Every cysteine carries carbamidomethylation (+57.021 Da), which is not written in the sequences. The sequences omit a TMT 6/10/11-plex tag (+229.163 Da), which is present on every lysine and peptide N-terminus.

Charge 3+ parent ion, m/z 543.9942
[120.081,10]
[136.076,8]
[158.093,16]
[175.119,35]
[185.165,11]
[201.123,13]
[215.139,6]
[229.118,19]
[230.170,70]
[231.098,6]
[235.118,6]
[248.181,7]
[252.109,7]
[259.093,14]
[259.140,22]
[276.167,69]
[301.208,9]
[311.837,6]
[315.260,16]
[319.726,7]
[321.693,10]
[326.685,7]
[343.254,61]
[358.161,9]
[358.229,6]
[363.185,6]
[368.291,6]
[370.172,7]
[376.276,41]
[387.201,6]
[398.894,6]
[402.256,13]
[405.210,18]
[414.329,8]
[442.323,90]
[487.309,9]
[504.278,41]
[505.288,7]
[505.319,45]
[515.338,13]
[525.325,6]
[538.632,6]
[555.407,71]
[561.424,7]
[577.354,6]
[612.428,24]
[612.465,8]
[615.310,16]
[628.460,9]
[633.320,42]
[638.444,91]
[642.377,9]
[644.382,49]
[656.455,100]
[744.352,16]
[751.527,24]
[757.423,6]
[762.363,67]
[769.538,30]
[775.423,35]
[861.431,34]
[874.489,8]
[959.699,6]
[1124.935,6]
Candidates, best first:
1) IVITIVEEVETR (high)
Chemical formula: C70[13C]4H129N16[15N]O23
Theoretical neutral mass: 1628.9552 Da
Precursor error: +3.4 ppm
Matched intensity: 71%
Bonds covered: 11 of 11
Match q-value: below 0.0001
Protein: Plectin (Plec, Q9QXS1)
Location: 3431-3442
Residues the ladder does not order: none
Matched peaks:
[120.081,10] ?
[136.076,8] ?
[158.093,16] y1-NH3+
[175.119,35] y1+
[185.165,11] ?
[201.123,13] VE-CO internal
[215.139,6] IT internal
[229.118,19] VE internal
[230.170,70] cleaved tag
[231.098,6] ET internal
[235.118,6] ?
[248.181,7] ?
[252.109,7] ?
[259.093,14] EE internal
[259.140,22] y2-NH3+
[276.167,69] y2+
[301.208,9] ?
[311.837,6] ?
[315.260,16] a1+
[319.726,7] ?
[321.693,10] ?
[326.685,7] ?
[343.254,61] b1+
[358.161,9] VEE internal
[358.229,6] ?
[363.185,6] ?
[368.291,6] ?
[370.172,7] ?
[376.276,41] ?
[387.201,6] y3-H2O+
[398.894,6] ?
[402.256,13] ?
[405.210,18] y3+
[414.329,8] a2+
[442.323,90] b2+
[487.309,9] ?
[504.278,41] y4+
[505.288,7] ?
[505.319,45] ?
[515.338,13] ?
[525.325,6] ?
[538.632,6] ?
[555.407,71] b3+
[561.424,7] ?
[577.354,6] ?
[612.428,24] ?
[612.465,8] ?
[615.310,16] y5-H2O+
[628.460,9] a4+
[633.320,42] y5+
[638.444,91] b4-H2O+
[642.377,9] ?
[644.382,49] ?
[656.455,100] b4+
[744.352,16] y6-H2O+
[751.527,24] b5-H2O+
[757.423,6] ?
[762.363,67] y6+
[769.538,30] b5+
[775.423,35] ?
[861.431,34] y7+
[874.489,8] ?
[959.699,6] ?
[1124.935,6] ?
Likely co-fragmented peptide: ATLEMVNHEK, 3+, precursor 543.97. Ions: y1+ 376.28, b2+ 402.26, y2+ 505.32, b3+ 515.34, y3+ 642.38, b4+ 644.38, b5+ 775.42, b6+ 874.49

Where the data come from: Organism: Mus musculus. Sample details: material: spinal cord, Triton X-100 insoluble fraction; extract: 0.5% Triton X-100 insoluble fraction. The proteins had been digested by trypsin. Mass spectrometer used: Orbitrap Fusion Lumos.